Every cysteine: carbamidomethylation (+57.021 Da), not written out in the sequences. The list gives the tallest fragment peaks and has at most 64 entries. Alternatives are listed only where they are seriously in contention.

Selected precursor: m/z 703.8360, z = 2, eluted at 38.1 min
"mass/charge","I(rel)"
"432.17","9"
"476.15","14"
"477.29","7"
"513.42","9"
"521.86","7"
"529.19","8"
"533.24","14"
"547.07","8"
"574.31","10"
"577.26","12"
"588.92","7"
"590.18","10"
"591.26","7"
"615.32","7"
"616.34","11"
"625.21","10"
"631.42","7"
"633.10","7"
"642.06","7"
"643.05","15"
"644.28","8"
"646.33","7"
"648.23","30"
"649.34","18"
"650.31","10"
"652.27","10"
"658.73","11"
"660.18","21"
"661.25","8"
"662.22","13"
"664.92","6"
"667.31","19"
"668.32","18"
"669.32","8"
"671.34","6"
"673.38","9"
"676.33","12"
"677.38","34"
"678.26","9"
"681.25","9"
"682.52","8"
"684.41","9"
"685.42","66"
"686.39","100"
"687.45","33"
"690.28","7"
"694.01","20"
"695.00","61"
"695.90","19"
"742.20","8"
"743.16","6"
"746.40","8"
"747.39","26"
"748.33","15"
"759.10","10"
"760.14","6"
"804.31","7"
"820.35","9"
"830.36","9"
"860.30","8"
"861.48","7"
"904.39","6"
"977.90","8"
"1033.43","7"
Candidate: DDNSDIVATDTIK
Est. probability: 99%
Bonds covered: 8 of 12; Measured neutral mass: 1405.657 Da
Peak assignments: y4 (476.15); y5 (577.26); y6 (648.23); y7 (747.39); y11²⁺ (588.92); y12²⁺ (646.33); b4 (432.17); b5 (547.07); b6 (660.18); b8 (830.36); b5-H2O (529.19); b7-NH3 (742.20); precursor-H2O²⁺ (695.00); b6+i (661.25); y7+i (748.33)

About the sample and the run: Untargeted LC-MS runs of samples labelled Opuntia (prickly pear cactus), in two groups coded E and EndoR that were acquired on different occasions. Protease for the digest: trypsin. How were the ions fragmented? By CID. Expect fragment mass errors of up to 0.5 m/z.